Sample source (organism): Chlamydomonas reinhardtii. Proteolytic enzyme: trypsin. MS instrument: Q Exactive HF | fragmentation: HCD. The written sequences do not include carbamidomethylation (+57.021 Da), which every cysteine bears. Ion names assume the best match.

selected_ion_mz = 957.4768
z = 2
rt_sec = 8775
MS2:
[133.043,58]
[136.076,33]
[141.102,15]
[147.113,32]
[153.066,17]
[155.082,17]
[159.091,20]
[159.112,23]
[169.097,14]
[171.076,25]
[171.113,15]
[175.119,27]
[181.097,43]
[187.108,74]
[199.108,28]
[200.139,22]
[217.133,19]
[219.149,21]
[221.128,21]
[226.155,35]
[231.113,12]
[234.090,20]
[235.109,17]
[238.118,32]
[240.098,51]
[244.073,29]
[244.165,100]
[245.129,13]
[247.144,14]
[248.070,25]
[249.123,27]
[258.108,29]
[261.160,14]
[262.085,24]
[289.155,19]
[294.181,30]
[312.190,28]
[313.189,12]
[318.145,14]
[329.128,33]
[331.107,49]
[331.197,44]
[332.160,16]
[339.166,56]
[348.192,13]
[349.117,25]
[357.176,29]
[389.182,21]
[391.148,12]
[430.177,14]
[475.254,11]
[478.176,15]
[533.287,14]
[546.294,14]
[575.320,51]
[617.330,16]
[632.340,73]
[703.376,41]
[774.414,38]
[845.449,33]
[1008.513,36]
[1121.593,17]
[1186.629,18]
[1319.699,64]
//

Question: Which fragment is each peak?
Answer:
| m/z | ion |
|---|---|
| 147.113 | y1 +K |
| 244.165 | y2 +P |
| 331.197 | y3 +S |
| 575.320 | y5 +PF |
| 632.340 | y6 +G |
| 703.376 | y7 +A |
| 774.414 | y8 +A |
| 845.449 | y9 +A |
| 1008.513 | y10 +Y |
| 1121.593 | y11 +L |
| 1319.699 | y13 +PT |
| 187.108 | b2 +VS |
| 226.155 | y2-H2O |
| 313.189 | y3-H2O |
| 169.097 | b2-H2O |
| 329.128 | b3-H2O |
| 430.177 | b4-H2O |
| 159.112 | a2 |
| 155.082 | int(GP) |
| 171.113 | int(PT-CO) |
| 181.097 | int(PT-H2O) |
| 199.108 | int(PT) |
| 217.133 | int(FP-CO) |
| 221.128 | int(TF-CO) |
| 231.113 | int(TF-H2O) |
| 234.090 | int(CT-CO) |
| 235.109 | int(YA) |
| 244.073 | int(CT-H2O) |
| 245.129 | int(FP) |
| 248.070 | int(SC) |
| 249.123 | int(TF) |
| 262.085 | int(CT) |
| 294.181 | int(PTL-H2O) |
| 312.190 | int(PTL) |
| 331.107 | int(SCT-H2O) |
| 332.160 | int(PFS) |
| 348.192 | int(LYA) |
| 349.117 | int(SCT) |
| 389.182 | int(GPFS) |
| 475.254 | int(PTLY) |
| 546.294 | int(PTLYA) |
| 617.330 | int(PTLYAA) |
| 133.043 | imm. C(cam) |
| 136.076 | imm. Y |

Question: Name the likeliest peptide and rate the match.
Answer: VSCTFPTLYAAAGPFSPK
Conf.: secure, 99%

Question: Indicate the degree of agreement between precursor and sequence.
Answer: m/z (calc) = 957.4769; error = -0.1 ppm.

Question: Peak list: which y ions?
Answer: y1, y2, y3, y5, y6, y7, y8, y9, y10, y11 and y13.

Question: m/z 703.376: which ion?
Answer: m/z 703.376 is y7: the last 7 residues (AGPFSPK), charge 1+.

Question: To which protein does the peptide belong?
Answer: Mastigoneme-like protein (Q8LRM7), residues 1115 to 1132; number of other genes with the same peptide: 1.